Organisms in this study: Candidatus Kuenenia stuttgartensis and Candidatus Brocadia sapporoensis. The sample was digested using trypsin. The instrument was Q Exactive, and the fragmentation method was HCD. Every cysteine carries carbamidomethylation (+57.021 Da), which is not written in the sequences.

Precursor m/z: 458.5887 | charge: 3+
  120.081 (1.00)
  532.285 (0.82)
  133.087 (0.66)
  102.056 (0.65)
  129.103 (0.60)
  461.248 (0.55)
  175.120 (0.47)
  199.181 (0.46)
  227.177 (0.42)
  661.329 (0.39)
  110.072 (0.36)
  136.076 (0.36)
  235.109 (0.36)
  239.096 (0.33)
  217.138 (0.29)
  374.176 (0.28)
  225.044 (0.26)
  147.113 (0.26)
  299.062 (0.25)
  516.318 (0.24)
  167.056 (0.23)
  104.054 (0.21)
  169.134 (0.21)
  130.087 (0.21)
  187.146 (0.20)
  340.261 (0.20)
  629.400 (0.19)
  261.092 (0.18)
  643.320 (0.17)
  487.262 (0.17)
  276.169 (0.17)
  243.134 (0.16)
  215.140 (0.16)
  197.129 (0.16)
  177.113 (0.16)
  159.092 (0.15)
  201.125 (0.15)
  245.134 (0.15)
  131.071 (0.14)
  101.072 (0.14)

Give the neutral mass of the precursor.
Computed: 1372.744 Da. Method: (m/z − 1.00728) × 3.

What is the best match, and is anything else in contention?
* LLLMEIEAGQTR | 0.99

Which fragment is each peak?
101.072 imm Q; 102.056 imm E; 104.054 imm M; 175.120 y1; 199.181 a2; 227.177 b2; 276.169 y2; 340.261 b3; 374.176 internal LME; 461.248 y4; 487.262 internal LLME; 532.285 y5; 643.320 y6-H2O; 661.329 y6